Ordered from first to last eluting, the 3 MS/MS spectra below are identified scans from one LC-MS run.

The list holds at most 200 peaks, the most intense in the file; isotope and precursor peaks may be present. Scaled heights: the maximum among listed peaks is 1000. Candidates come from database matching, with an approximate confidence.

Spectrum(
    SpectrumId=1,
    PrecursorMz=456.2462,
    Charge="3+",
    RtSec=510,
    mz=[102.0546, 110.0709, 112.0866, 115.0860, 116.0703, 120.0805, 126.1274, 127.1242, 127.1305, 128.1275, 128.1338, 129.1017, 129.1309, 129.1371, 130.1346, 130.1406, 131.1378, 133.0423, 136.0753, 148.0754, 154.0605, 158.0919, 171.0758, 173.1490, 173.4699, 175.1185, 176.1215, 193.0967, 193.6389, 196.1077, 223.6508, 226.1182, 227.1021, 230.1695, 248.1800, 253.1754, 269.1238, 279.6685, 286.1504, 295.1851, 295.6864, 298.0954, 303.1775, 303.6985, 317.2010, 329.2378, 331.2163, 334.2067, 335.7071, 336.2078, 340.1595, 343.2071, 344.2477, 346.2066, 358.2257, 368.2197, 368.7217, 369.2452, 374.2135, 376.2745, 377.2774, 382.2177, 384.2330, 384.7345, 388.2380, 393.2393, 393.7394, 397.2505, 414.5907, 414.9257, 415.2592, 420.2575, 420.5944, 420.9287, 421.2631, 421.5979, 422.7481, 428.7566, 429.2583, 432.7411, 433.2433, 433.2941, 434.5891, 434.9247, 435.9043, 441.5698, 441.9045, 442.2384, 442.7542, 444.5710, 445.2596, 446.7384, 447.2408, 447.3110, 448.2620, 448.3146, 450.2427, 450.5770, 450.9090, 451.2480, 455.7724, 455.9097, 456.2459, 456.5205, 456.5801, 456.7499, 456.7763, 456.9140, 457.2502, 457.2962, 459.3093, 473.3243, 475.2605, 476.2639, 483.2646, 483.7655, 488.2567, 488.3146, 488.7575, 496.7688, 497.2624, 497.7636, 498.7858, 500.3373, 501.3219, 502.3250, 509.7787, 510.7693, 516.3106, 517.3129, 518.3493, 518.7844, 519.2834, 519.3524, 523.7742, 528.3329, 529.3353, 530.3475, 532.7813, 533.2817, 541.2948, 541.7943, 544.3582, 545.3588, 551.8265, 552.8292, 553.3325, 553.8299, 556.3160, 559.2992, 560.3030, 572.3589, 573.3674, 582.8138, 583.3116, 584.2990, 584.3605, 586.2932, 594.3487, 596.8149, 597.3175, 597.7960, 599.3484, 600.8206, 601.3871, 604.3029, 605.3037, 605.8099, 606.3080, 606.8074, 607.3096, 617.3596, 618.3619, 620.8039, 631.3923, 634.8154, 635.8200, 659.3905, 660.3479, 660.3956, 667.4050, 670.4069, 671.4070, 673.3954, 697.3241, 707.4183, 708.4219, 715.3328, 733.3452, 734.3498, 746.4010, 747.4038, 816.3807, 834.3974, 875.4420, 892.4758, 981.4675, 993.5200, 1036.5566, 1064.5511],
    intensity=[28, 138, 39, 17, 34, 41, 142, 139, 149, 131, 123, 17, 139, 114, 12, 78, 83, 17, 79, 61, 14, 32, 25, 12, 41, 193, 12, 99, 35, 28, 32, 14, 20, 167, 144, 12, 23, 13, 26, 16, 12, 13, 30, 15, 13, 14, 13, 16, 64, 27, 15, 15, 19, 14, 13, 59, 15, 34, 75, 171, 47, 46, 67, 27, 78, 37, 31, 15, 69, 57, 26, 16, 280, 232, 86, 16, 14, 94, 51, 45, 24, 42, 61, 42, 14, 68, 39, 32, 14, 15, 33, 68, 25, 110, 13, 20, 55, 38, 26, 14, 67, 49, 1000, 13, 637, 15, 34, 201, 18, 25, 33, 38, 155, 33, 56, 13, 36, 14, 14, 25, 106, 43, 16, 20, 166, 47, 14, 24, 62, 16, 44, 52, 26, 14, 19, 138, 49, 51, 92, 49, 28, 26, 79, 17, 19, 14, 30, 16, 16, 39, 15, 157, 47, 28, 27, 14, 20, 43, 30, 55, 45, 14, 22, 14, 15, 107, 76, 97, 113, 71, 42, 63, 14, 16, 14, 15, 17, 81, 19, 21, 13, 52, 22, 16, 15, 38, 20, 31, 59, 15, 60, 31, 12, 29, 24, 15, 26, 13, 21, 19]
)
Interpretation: [+229.1629]-RFTEETAQR
Match probability: 99%
Formula: C55[13C]4H96N17[15N]O19
Ion assignments:
E immonium 102.0546
R-NH3 immonium 112.0866
F immonium 120.0805
tag reporter 126.1274
tag reporter 127.1242
tag reporter 127.1305
tag reporter 128.1275
tag reporter 128.1338
tag reporter 129.1309
tag reporter 129.1371
tag reporter 130.1346
tag reporter 130.1406
tag reporter 131.1378
y1-NH3 158.0919
y1 175.1185
y1 iso1 176.1215
b1 2+ 193.6389
whole tag 230.1695
y2-NH3 286.1504
y2 303.1775
y3 374.2135
b4 2+ 382.2177
b5 2+ 446.7384
b5 2+ iso1 447.2408
precursor-H2O 3+ 450.2427
precursor-H2O 3+ iso1 450.5770
precursor-H2O 3+ iso2 450.9090
precursor 3+ 456.2459
precursor 3+ iso1 456.5801
precursor 3+ iso2 456.9140
y4-H2O 457.2502
y4 475.2605
y4 iso1 476.2639
b6-H2O 2+ 488.2567
b6-H2O 2+ iso1 488.7575
b6 2+ 497.2624
b6 2+ iso1 497.7636
b2-NH3 516.3106
b2-NH3 iso1 517.3129
b7-H2O 2+ 523.7742
b7 2+ 532.7813
b7 2+ iso1 533.2817
y5-H2O 586.2932
b8 2+ 596.8149
b8 2+ iso1 597.3175
y5 604.3029
y5 iso1 605.3037
b3-NH3 617.3596
b3-NH3 iso1 618.3619
y6-H2O 715.3328
y6 733.3452
y6 iso1 734.3498
b4-NH3 746.4010
b4-NH3 iso1 747.4038
y7-H2O 816.3807
y7 834.3974
b5-NH3 875.4420
b5 892.4758
y8 981.4675
b6 993.5200
a7 1036.5566
b7 1064.5511

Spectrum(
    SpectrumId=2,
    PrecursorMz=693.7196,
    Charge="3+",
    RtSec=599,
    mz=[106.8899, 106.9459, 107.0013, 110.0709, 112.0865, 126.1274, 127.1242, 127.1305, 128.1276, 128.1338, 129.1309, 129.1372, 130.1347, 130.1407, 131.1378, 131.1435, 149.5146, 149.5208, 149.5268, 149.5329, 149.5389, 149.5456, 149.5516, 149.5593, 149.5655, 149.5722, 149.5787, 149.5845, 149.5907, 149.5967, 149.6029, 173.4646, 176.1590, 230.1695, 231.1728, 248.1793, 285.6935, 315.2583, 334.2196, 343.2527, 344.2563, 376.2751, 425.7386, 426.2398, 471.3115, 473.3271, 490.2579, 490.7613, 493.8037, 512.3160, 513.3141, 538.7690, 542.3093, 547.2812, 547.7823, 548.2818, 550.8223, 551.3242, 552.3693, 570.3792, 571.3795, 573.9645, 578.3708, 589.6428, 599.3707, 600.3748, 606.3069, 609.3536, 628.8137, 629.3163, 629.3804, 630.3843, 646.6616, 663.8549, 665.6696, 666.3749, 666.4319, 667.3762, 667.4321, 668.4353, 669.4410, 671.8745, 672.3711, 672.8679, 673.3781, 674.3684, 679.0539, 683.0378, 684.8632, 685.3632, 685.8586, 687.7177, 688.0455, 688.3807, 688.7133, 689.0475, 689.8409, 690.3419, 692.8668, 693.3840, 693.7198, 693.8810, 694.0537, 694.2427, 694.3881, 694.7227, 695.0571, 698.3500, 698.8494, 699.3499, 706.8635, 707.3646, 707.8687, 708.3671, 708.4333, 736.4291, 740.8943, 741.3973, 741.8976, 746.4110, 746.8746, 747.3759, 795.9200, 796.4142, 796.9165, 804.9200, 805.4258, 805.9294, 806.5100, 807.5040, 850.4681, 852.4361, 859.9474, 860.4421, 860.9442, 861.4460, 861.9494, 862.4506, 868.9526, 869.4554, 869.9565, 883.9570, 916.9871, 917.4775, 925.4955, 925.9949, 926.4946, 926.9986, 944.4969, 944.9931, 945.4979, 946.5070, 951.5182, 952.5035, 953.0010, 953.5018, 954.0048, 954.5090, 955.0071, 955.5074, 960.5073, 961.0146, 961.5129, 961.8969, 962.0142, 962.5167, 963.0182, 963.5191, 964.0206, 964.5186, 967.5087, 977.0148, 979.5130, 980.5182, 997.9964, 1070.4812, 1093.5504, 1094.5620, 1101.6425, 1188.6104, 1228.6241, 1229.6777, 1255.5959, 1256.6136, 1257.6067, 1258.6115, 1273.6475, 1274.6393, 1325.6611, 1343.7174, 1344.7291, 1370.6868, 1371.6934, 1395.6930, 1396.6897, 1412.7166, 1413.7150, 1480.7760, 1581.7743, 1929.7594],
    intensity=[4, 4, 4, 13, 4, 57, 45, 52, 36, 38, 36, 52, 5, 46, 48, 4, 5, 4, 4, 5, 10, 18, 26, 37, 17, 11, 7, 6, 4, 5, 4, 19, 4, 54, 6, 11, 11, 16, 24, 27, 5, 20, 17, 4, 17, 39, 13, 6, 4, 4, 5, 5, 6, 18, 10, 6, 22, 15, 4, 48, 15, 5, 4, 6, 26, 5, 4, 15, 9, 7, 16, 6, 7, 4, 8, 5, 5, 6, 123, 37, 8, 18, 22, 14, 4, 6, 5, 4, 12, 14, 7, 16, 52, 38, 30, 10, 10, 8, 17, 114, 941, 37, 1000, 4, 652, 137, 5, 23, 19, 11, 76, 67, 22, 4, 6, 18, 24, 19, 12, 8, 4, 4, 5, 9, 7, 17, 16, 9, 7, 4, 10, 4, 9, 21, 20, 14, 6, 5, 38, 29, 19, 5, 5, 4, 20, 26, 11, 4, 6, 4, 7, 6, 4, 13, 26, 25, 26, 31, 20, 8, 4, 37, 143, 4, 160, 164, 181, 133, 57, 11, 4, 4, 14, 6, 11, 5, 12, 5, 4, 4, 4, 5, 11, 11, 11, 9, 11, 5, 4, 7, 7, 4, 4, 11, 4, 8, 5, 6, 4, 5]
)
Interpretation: [+229.1629]-LQQHNENYRPPPK[+229.1629]
Match probability: 99%
Formula: C87[13C]8H149N25[15N]2O25
Ion assignments:
H immonium 110.0709
R-NH3 immonium 112.0865
tag reporter 126.1274
tag reporter 127.1242
tag reporter 127.1305
tag reporter 128.1276
tag reporter 128.1338
tag reporter 129.1309
tag reporter 129.1372
tag reporter 130.1347
tag reporter 130.1407
tag reporter 131.1378
tag reporter 131.1435
whole tag 230.1695
whole tag iso1 231.1728
y3 2+ 285.6935
a1 315.2583
y4 2+ 334.2196
b1 343.2527
b1 iso1 344.2563
y1 376.2751
b5 2+ 425.7386
b5 2+ iso1 426.2398
b2 471.3115
y2 473.3271
b6 2+ 490.2579
b6 2+ iso1 490.7613
y6 2+ 493.8037
b7-NH3 2+ 538.7690
y7-NH3 2+ 542.3093
b7 2+ 547.2812
b7 2+ iso1 547.7823
b7 2+ iso2 548.2818
y7 2+ 550.8223
y7 2+ iso1 551.3242
y3-H2O 552.3693
y3 570.3792
y3 iso1 571.3795
b3 599.3707
b3 iso1 600.3748
b8 2+ 628.8137
b8 2+ iso1 629.3163
y9-NH3 2+ 663.8549
y4 667.4321
y4 iso1 668.4353
y4 iso2 669.4410
y9 2+ 672.3711
y9 2+ iso1 672.8679
precursor-H2O 3+ 687.7177
precursor-NH3 3+ 688.0455
precursor-NH3 3+ iso1 688.3807
precursor-NH3 3+ iso2 688.7133
precursor-NH3 3+ iso3 689.0475
precursor 3+ 693.7198
precursor 3+ iso1 694.0537
precursor 3+ iso2 694.3881
precursor 3+ iso3 694.7227
b9-NH3 2+ 698.3500
b9-NH3 2+ iso1 698.8494
b9-NH3 2+ iso2 699.3499
b9 2+ 706.8635
b9 2+ iso1 707.3646
b9 2+ iso2 707.8687
b9 2+ iso3 708.3671
a4 708.4333
b4 736.4291
y10 2+ 740.8943
y10 2+ iso1 741.3973
y10 2+ iso2 741.8976
b10-NH3 2+ 746.8746
b10-NH3 2+ iso1 747.3759
y11-H2O 2+ 795.9200
y11-NH3 2+ 796.4142
y11-NH3 2+ iso1 796.9165
y11 2+ 804.9200
y11 2+ iso1 805.4258
y11 2+ iso2 805.9294
y5-NH3 806.5100
b5 850.4681
b12 2+ 852.4361
y12-H2O 2+ 859.9474
y12-NH3 2+ 860.4421
y12-NH3 2+ iso1 860.9442
y12-NH3 2+ iso2 861.4460
y12-NH3 2+ iso3 861.9494
y12 2+ 868.9526
y12 2+ iso1 869.4554
y12 2+ iso2 869.9565
a6 951.5182
b6 979.5130
b6 iso1 980.5182
b7 1093.5504
b7 iso1 1094.5620
a8 1228.6241
y8 1229.6777
b8 1256.6136
b8 iso1 1257.6067
b8 iso2 1258.6115
y9 1343.7174
y9 iso1 1344.7291
b9-NH3 1395.6930
b9-NH3 iso1 1396.6897
b9 1412.7166
b9 iso1 1413.7150
y10 1480.7760

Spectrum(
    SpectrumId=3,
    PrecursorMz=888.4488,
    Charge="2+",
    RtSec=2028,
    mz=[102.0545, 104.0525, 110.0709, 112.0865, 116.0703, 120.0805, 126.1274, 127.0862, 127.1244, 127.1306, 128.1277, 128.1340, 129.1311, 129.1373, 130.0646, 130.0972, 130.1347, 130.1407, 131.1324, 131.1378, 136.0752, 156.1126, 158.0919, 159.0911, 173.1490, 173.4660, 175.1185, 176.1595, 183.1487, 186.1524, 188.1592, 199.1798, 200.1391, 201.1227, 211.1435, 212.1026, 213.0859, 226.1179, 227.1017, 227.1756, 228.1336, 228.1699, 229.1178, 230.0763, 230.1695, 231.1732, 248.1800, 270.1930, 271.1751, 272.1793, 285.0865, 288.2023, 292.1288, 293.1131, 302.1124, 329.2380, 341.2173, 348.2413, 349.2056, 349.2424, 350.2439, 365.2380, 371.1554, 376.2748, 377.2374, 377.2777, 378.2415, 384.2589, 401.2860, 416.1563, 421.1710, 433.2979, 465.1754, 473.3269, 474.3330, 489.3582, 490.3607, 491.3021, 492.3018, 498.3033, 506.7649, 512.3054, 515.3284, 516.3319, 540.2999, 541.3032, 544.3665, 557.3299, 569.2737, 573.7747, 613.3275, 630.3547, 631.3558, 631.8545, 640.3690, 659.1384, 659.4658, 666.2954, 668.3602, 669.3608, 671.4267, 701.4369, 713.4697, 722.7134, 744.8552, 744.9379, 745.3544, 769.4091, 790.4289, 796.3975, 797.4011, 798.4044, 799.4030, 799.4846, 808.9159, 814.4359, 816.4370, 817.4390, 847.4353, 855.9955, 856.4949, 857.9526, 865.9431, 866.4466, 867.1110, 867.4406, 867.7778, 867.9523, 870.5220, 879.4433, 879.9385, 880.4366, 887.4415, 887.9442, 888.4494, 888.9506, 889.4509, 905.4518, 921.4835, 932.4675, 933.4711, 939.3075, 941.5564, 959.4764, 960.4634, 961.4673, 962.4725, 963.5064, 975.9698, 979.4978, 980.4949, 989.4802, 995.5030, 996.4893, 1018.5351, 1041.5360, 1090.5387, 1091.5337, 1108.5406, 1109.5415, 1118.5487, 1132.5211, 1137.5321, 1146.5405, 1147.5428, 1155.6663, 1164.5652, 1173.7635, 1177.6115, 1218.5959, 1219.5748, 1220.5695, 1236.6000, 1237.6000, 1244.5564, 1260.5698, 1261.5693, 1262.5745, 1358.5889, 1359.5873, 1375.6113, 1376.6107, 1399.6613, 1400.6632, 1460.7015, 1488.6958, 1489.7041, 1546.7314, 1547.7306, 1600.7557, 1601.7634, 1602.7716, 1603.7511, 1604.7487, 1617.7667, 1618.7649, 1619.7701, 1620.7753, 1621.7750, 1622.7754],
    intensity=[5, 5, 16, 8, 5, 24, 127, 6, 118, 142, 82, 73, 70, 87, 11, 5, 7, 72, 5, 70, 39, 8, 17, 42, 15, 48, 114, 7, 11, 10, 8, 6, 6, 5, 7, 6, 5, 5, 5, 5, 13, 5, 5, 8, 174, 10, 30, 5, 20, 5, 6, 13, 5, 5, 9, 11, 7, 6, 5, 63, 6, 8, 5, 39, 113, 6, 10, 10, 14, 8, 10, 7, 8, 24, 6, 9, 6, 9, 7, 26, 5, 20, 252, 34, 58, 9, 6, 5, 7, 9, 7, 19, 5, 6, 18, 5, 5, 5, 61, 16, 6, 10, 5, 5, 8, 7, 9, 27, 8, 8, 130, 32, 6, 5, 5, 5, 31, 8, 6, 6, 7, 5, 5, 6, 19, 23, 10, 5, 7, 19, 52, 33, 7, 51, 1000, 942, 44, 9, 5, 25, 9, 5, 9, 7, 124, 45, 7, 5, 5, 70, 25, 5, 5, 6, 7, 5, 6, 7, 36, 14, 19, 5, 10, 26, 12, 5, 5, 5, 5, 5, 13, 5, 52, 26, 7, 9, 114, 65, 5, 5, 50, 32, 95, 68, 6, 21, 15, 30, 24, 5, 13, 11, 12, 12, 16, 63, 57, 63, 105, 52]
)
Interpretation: [+229.1629]-FYQEYWDNLLR
Match probability: 99%
Formula: C82[13C]4H119N18[15N]O22
Ion assignments:
E immonium 102.0545
R-NH3 immonium 112.0865
F immonium 120.0805
tag reporter 126.1274
tag reporter 127.1244
tag reporter 127.1306
tag reporter 128.1277
tag reporter 128.1340
tag reporter 129.1311
tag reporter 129.1373
tag reporter 130.1347
tag reporter 130.1407
tag reporter 131.1324
tag reporter 131.1378
Y immonium 136.0752
y1-NH3 158.0919
W immonium 159.0911
y1 175.1185
int LL-CO 199.1798
int NL-CO 200.1391
int LL 227.1756
int NL 228.1336
int DN 230.0763
whole tag 230.1695
whole tag iso1 231.1732
y2-H2O 270.1930
y2-NH3 271.1751
y2-NH3 iso1 272.1793
y2 288.2023
int YQ 292.1288
int EY 293.1131
int WD 302.1124
int NLL 341.2173
a1 349.2424
a1 iso1 350.2439
b1 377.2374
b1 iso1 378.2415
y3-NH3 384.2589
y3 401.2860
int WDN 416.1563
int YQE 421.1710
int YWD 465.1754
y4-NH3 498.3033
a2 512.3054
y4 515.3284
y4 iso1 516.3319
b2 540.2999
b2 iso1 541.3032
y5-NH3 613.3275
y5 630.3547
y5 iso1 631.3558
a3 640.3690
b3 668.3602
b3 iso1 669.3608
a4 769.4091
b4 797.4011
b4 iso1 798.4044
b4 iso2 799.4030
y6 816.4370
y6 iso1 817.4390
precursor-H2O 2+ 879.4433
precursor-NH3 2+ 879.9385
precursor-NH3 2+ iso1 880.4366
precursor 2+ 888.4494
precursor 2+ iso1 888.9506
precursor 2+ iso2 889.4509
a5 932.4675
a5 iso1 933.4711
b5 960.4634
b5 iso1 961.4673
b5 iso2 962.4725
y7 979.4978
y7 iso1 980.4949
y8-H2O 1090.5387
y8-H2O iso1 1091.5337
y8 1108.5406
y8 iso1 1109.5415
a6 1118.5487
b6 1146.5405
b6 iso1 1147.5428
y9-H2O 1218.5959
y9-NH3 1219.5748
y9-NH3 iso1 1220.5695
y9 1236.6000
y9 iso1 1237.6000
b7 1261.5693
b7 iso1 1262.5745
b8-NH3 1358.5889
b8-NH3 iso1 1359.5873
b8 1375.6113
b8 iso1 1376.6107
y10 1399.6613
y10 iso1 1400.6632
a9 1460.7015
b9 1488.6958
b9 iso1 1489.7041

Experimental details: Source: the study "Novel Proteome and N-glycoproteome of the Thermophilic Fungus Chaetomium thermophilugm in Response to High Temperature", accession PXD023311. In terms of species, the sample is from Thermochaetoides thermophila. Recorded for this sample: strain: CGMCC 3.17990; material: mycelium; medium: CCM medium; time: 3 days growth; temperature: 30, 50 and 55 °C mixed in one TMT set; fraction: 14. Protease for the digest: trypsin. Which instrument and fragmentation? Q Exactive Plus and HCD.